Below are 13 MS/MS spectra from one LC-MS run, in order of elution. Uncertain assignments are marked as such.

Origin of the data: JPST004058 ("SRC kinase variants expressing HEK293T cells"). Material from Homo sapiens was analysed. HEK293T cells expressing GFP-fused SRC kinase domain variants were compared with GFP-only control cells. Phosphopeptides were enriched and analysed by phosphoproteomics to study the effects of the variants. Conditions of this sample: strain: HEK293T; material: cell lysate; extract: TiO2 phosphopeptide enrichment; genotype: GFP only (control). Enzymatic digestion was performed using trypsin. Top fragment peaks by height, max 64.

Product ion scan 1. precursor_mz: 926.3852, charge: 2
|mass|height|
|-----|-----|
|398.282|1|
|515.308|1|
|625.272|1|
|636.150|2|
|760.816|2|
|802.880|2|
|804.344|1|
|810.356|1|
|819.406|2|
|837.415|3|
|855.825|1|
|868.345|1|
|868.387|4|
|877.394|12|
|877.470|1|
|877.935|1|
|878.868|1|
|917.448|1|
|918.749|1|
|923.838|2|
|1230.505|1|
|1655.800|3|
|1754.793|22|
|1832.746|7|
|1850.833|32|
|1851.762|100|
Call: S[Phospho]SARLSQSSQDSS[Phospho]PVR - very low, 20%; alternatively SS[Phospho]ARLSQSSQDSS[Phospho]PVR - very low, 15%; alternatively SSARLS[Phospho]QSSQDSS[Phospho]PVR - very low, 10%; alternatively S[Phospho]SARLSQSSQDS[Phospho]SPVR - very low, 5%; alternatively something unlisted - low, 50%
Peak identities (first sequence): 625.272 [y5+] | 810.356 [b7+] | 868.345 [y7+] | 877.394 [precursor-H3PO4++] | 1851.762 [precursor+]

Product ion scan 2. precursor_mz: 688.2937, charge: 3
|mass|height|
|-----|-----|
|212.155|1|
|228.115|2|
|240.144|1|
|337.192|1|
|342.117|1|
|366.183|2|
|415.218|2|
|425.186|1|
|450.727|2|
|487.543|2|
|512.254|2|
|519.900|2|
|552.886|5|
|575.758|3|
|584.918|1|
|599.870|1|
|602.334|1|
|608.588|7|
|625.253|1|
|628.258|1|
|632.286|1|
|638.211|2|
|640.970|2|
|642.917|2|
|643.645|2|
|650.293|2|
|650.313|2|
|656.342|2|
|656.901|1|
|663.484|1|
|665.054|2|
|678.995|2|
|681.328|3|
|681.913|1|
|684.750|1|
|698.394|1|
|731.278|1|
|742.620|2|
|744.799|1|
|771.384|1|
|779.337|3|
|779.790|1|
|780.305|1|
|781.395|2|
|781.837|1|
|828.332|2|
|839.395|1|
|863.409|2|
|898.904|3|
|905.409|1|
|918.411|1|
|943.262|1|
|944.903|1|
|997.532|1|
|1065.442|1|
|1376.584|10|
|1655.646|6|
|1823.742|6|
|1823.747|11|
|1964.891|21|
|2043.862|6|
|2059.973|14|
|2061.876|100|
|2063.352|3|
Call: APAPAPPPSGSTSC[Carbamidomethyl]GDRDS[Phospho]R - moderate, 70%; alternatively APAPAPPPS[Phospho]GSTSC[Carbamidomethyl]GDRDSR - very low, 5%; alternatively APAPAPPPSGSTS[Phospho]C[Carbamidomethyl]GDRDSR - very low, 5%; alternatively something unlisted - very low, 20%
Peak identities (first sequence): 337.192 [b4+] | 342.117 [y2+] | 602.334 [b7+] | 608.588 [y17+++] | 731.278 [y13++] | 779.337 [y15-H3PO4++] | 779.790 [y14++] | 828.332 [y15++] | 898.904 [y18-H3PO4++] | 1655.646 [y15+] | 1823.742 [y17+]

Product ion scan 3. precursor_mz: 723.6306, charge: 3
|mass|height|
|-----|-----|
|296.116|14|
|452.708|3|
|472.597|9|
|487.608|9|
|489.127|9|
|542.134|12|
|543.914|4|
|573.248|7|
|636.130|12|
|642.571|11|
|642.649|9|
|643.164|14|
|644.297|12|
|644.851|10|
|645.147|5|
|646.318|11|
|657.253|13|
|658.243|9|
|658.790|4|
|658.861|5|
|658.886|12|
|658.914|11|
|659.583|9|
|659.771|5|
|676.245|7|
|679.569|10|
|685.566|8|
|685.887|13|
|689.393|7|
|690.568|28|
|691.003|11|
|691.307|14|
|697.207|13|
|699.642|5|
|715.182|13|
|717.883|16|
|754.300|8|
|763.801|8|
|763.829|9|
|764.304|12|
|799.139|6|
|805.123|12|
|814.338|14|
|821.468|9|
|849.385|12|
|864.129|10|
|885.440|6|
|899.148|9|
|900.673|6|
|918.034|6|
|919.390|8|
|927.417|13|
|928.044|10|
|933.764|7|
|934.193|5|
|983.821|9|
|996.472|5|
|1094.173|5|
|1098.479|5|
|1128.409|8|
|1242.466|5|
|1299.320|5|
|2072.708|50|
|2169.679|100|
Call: SRSEPSPDAPES[Phospho]PSSC[Carbamidomethyl]SPSK - moderate, 75%; alternatively SRSEPSPDAPESPSSC[Carbamidomethyl]S[Phospho]PSK - very low, 5%; alternatively something unlisted - very low, 20%
Peak identities (first sequence): 644.297 [b6+] | 657.253 [y12++] | 754.300 [y14-H2O++] | 849.385 [y8+] | 919.390 [b18-H3PO4++] | 927.417 [b9+] | 1128.409 [y10-NH3+] | 1242.466 [y11+]

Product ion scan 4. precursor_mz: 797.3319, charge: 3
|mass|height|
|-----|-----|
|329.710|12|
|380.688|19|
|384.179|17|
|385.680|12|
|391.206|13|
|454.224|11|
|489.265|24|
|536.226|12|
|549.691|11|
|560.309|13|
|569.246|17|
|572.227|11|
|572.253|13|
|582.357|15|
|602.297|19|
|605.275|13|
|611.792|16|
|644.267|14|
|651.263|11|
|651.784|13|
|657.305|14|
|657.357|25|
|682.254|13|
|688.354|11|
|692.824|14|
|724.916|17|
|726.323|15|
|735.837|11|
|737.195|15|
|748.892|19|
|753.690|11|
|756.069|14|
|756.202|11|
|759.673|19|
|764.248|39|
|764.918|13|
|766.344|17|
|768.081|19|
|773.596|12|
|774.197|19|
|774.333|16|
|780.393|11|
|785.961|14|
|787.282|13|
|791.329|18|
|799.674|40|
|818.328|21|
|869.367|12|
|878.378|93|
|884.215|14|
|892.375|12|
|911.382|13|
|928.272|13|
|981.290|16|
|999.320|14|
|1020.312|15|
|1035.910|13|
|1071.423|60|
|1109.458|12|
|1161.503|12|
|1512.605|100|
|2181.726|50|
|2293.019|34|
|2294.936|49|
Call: RESIS[Phospho]PQPADSAC[Carbamidomethyl]SS[Phospho]PAPSTGK - low, 60%; alternatively RESIS[Phospho]PQPADSAC[Carbamidomethyl]S[Phospho]SPAPSTGK - very low, 20%; alternatively RES[Phospho]ISPQPADSAC[Carbamidomethyl]SS[Phospho]PAPSTGK - very low, 5%; alternatively something unlisted - very low, 15%
Peak identities (first sequence): 489.265 [y5+] | 560.309 [y6+] | 572.253 [b10-H2O++] | 651.784 [b12-NH3++] | 657.357 [y7+] | 780.393 [b7-H3PO4+] | 791.329 [precursor-H2O+++] | 818.328 [b15-H3PO4++] | 869.367 [y17++] | 878.378 [b7+] | 911.382 [y9+] | 1071.423 [y10+] | 1161.503 [b10+] | 1512.605 [y15+]

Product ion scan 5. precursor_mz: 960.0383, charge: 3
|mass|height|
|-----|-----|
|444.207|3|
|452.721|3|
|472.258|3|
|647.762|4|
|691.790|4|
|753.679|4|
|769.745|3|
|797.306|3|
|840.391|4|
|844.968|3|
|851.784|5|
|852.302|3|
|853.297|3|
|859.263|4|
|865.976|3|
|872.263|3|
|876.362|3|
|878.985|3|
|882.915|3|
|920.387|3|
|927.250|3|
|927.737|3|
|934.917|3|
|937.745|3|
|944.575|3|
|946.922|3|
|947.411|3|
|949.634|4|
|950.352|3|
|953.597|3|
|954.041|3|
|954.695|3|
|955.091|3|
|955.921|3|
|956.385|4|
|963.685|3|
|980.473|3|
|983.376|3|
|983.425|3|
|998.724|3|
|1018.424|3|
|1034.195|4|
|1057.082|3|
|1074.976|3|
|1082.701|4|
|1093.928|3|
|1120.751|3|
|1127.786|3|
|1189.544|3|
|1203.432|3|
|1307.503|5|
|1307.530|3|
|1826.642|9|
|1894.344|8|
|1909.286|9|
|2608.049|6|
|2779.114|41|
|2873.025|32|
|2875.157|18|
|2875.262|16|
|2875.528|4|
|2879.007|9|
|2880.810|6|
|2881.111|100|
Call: HQEVQDQDPVFQGS[Phospho]DSSGY[Phospho]QSDHK - very low, 25%; alternatively HQEVQDQDPVFQGS[Phospho]DSSGYQS[Phospho]DHK - very low, 15%; alternatively HQEVQDQDPVFQGS[Phospho]DSS[Phospho]GYQSDHK - very low, 5%; alternatively something unlisted - low, 55%
Peak identities (first sequence): 769.745 [y13-NH3++] | 851.784 [y14++] | 954.041 [precursor-H2O+++] | 983.376 [y8-H2O+] | 1203.432 [y10+]

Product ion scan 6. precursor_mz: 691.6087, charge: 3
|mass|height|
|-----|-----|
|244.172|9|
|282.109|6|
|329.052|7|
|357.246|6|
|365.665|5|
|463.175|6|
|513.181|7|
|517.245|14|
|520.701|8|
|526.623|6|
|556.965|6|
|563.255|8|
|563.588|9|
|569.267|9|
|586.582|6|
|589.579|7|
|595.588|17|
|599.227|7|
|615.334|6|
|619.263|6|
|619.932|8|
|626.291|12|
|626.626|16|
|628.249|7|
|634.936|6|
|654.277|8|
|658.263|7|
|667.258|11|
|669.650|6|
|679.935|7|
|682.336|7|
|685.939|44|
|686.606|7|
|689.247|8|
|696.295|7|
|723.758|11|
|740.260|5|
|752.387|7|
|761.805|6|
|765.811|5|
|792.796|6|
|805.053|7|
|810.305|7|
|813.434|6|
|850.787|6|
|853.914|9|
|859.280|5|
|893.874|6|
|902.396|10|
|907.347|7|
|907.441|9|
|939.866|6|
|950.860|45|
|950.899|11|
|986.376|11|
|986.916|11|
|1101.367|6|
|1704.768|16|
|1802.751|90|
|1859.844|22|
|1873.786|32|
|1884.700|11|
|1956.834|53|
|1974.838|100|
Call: TASETRS[Phospho]EGS[Phospho]EYEEIPK - low, 60%; alternatively TASET[Phospho]RSEGS[Phospho]EYEEIPK - very low, 30%
Peak identities (first sequence): 357.246 [y3+] | 463.175 [b8-NH3++] | 517.245 [y9-H3PO4++] | 599.227 [b11-H3PO4++] | 615.334 [y5+] | 685.939 [precursor-NH3+++] | 907.347 [y14++] | 907.441 [y7+] | 950.860 [y15++] | 986.376 [y16++] | 1802.751 [y15-H3PO4+] | 1873.786 [y16-H3PO4+]

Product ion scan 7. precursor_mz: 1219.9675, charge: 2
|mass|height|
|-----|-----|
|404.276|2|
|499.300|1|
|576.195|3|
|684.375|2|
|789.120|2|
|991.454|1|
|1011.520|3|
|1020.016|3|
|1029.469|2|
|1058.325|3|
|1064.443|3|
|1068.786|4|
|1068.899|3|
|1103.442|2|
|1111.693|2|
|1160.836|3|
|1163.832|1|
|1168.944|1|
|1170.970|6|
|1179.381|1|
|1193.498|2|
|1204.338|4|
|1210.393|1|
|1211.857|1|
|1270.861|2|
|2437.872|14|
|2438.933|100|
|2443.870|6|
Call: NESEDNKFS[Phospho]DDSDDDFVQPR - low, 40%; alternatively NES[Phospho]EDNKFSDDSDDDFVQPR - very low, 15%; alternatively something unlisted - low, 45%
Peak identities (first sequence): 499.300 [y4+] | 991.454 [y8+] | 1170.970 [precursor-H3PO4++] | 1193.498 [y10+] | 2438.933 [precursor+]

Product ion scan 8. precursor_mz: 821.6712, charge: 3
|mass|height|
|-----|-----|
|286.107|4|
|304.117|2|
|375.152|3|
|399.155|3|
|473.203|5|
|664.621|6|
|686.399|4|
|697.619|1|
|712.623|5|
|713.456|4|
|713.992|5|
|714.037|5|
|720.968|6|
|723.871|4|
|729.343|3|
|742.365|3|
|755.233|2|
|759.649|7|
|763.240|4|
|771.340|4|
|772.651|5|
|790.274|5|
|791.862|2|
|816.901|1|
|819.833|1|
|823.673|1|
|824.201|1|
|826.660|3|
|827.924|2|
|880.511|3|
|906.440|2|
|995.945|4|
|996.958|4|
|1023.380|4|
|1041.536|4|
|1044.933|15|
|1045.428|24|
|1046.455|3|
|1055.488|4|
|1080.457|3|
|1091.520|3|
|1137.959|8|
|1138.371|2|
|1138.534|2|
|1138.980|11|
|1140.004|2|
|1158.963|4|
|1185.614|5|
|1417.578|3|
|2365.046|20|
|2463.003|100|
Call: TSDAPYDSADDWSEHIS[Phospho]SSGKK - very low, 25%; alternatively TSDAPYDSADDWSEHISS[Phospho]SGKK - very low, 25%; alternatively TSDAPYDSADDWSEHISSS[Phospho]GKK - very low, 25%; alternatively TSDAPYDSADDWS[Phospho]EHISSSGKK - very low, 10%
Peak identities (first sequence): 286.107 [b3-H2O+] | 304.117 [b3+] | 375.152 [b4+] | 729.343 [y13-H3PO4++] | 995.945 [y18-H3PO4++] | 1023.380 [b10+] | 1041.536 [y10-H3PO4+] | 1044.933 [y18++] | 1045.428 [y18++ 13C] | 1080.457 [y19++] | 1137.959 [y20++] | 1158.963 [b21++] | 2463.003 [precursor+]

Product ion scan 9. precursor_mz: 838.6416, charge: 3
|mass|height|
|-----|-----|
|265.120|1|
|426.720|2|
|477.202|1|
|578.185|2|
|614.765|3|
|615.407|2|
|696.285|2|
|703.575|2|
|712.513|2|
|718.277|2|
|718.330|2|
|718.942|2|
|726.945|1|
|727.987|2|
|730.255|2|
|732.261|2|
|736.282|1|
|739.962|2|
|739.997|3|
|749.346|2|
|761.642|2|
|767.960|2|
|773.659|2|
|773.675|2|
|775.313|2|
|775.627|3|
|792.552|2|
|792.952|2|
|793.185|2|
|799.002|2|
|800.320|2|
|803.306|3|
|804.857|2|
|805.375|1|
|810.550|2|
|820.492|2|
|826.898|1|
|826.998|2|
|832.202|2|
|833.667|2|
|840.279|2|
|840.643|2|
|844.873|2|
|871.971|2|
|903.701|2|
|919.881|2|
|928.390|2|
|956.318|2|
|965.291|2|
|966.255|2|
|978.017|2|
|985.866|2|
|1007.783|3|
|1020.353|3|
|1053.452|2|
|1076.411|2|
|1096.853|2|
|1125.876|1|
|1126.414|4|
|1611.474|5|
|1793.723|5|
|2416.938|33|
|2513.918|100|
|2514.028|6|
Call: TYSEC[Carbamidomethyl]EDGTY[Phospho]S[Phospho]PEISWHHR - very low, 20%; alternatively TYS[Phospho]EC[Carbamidomethyl]EDGTYS[Phospho]PEISWHHR - very low, 20%; alternatively TYS[Phospho]EC[Carbamidomethyl]EDGTYSPEIS[Phospho]WHHR - very low, 10%; alternatively TYSEC[Carbamidomethyl]EDGTY[Phospho]SPEIS[Phospho]WHHR - very low, 5%; alternatively something unlisted - low, 45%
Peak identities (first sequence): 265.120 [b2+] | 614.765 [y9++] | 736.282 [y10++] | 1076.411 [y17-H3PO4++] | 2513.918 [precursor+]

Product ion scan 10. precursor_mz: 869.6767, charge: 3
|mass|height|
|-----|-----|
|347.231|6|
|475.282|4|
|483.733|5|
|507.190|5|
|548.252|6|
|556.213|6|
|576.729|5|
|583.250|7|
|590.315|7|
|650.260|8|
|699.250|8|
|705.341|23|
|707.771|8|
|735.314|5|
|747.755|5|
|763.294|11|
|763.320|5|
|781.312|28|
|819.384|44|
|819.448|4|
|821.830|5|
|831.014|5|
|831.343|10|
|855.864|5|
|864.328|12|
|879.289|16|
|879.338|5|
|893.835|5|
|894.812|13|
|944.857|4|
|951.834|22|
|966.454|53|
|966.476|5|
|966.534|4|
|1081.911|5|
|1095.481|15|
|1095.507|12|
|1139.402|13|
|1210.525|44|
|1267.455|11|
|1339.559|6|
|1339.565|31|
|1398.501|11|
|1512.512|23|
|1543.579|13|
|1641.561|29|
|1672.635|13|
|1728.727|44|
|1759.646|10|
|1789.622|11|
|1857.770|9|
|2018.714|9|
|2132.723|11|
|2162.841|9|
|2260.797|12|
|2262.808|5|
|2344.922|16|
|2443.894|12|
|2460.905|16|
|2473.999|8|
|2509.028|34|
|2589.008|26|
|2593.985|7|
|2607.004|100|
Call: KLS[Phospho]SSS[Phospho]EPYEEDEFNDDQSIK - very low, 30%; alternatively KLSS[Phospho]SS[Phospho]EPYEEDEFNDDQSIK - very low, 25%; alternatively KLSSS[Phospho]S[Phospho]EPYEEDEFNDDQSIK - very low, 20%; alternatively KLSS[Phospho]S[Phospho]SEPYEEDEFNDDQSIK - very low, 10%; alternatively something unlisted - very low, 15%
Peak identities (first sequence): 347.231 [y3+] | 475.282 [y4+] | 483.733 [y8++] | 548.252 [y9++] | 583.250 [b5+] | 590.315 [y5+] | 650.260 [b11-H3PO4++] | 699.250 [b11++] | 705.341 [y6+] | 707.771 [b12-H3PO4++] | 747.755 [b12-H2O++] | 781.312 [b7-H3PO4+] | 819.384 [y7+] | 855.864 [y14-H2O++] | 879.289 [b7+] | 894.812 [b14++] | 951.834 [b15++] | 966.454 [y8+] | 1081.911 [b18-H3PO4++] | 1095.507 [y9+] | 1139.402 [b9+] | 1210.525 [y10+] | 1339.565 [y11+] | 1512.512 [b12+] | 1543.579 [b13-H3PO4+] | 1641.561 [b13+] | 1728.727 [y14+] | 1857.770 [y15+] | 2132.723 [b17+] | 2260.797 [b18+] | 2443.894 [b20-NH3+] | 2460.905 [b20+] | 2607.004 [precursor+]

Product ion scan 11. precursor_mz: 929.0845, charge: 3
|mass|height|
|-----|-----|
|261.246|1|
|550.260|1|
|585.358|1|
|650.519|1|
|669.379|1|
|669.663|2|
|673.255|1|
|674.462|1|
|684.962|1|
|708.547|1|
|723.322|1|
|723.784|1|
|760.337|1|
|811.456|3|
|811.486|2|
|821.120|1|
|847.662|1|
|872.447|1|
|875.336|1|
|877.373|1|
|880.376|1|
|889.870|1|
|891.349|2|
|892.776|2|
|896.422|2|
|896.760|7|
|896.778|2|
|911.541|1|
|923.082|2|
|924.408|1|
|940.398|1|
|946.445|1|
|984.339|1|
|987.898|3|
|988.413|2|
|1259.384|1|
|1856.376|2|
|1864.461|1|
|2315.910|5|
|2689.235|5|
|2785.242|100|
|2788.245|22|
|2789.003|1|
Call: RKVS[Phospho]GDSS[Phospho]HTETTAEEVPEDPLLK - very low, 15%; alternatively RKVS[Phospho]GDSSHTET[Phospho]TAEEVPEDPLLK - very low, 10%; alternatively RKVS[Phospho]GDS[Phospho]SHTETTAEEVPEDPLLK - very low, 10%; alternatively RKVS[Phospho]GDSSHTETT[Phospho]AEEVPEDPLLK - very low, 10%; alternatively something unlisted - low, 55%
Peak identities (first sequence): 585.358 [y5+] | 723.322 [b6+] | 760.337 [b14-H3PO4++] | 811.456 [y7+] | 896.422 [precursor-H3PO4+++] | 923.082 [precursor-H2O+++] | 987.898 [b17++] | 2315.910 [b20+] | 2785.242 [precursor+]

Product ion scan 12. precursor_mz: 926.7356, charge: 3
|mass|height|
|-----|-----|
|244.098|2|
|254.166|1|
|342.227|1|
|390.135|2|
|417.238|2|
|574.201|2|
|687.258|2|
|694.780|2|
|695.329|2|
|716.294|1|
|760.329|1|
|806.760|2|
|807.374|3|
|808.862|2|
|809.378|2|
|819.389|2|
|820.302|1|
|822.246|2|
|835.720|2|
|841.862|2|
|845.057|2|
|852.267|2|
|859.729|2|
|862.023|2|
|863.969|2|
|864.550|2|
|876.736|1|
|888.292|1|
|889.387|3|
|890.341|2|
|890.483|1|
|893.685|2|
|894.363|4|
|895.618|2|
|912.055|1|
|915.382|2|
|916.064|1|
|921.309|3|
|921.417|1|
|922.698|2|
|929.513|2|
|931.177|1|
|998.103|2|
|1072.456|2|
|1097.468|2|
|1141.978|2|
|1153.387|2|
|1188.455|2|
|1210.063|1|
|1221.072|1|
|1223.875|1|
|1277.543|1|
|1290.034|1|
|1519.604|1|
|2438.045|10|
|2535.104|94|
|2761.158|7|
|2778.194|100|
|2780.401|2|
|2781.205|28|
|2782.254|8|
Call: DQPPFGDSDDSVEADKSS[Phospho]PGIHLER - moderate, 80%; alternatively DQPPFGDSDDSVEADKS[Phospho]SPGIHLER - very low, 5%
Peak identities (first sequence): 695.329 [y12++] | 809.378 [y14++] | 890.483 [y8-H3PO4+] | 1097.468 [y20++] | 2438.045 [y22+] | 2535.104 [y23+] | 2778.194 [precursor+]

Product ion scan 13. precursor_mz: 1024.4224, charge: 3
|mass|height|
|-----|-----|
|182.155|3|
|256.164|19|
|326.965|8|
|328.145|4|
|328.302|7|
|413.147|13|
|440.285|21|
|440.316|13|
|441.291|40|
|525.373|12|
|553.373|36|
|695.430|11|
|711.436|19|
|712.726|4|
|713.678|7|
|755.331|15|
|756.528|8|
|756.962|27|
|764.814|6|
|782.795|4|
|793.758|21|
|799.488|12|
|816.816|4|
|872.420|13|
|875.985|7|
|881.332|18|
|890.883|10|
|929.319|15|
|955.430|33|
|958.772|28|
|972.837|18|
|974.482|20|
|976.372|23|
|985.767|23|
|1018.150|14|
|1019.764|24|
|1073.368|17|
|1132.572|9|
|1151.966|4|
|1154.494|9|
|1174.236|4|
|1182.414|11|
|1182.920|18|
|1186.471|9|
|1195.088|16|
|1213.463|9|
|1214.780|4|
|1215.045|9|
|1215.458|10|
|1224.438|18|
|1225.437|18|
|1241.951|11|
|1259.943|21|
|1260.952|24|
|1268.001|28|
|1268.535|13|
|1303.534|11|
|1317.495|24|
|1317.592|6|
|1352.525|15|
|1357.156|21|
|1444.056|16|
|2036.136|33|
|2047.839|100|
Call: LAALALASSENSSST[Phospho]PEEC[Carbamidomethyl]EEM[Oxidation]S[Phospho]EKPK - very low, 15%; alternatively LAALALASSENSSS[Phospho]TPEEC[Carbamidomethyl]EEM[Oxidation]S[Phospho]EKPK - very low, 10%; alternatively LAALALASSENSS[Phospho]STPEEC[Carbamidomethyl]EEM[Oxidation]S[Phospho]EKPK - very low, 5%; alternatively LAALALASSENS[Phospho]SSTPEEC[Carbamidomethyl]EEM[Oxidation]S[Phospho]EKPK - very low, 5%; alternatively something unlisted - moderate, 65%
Peak identities (first sequence): 256.164 [b3+] | 440.285 [b5+] | 525.373 [a6+] | 553.373 [b6+] | 711.436 [b8+] | 1224.438 [y20++] | 1259.943 [y21++] | 1444.056 [y25++]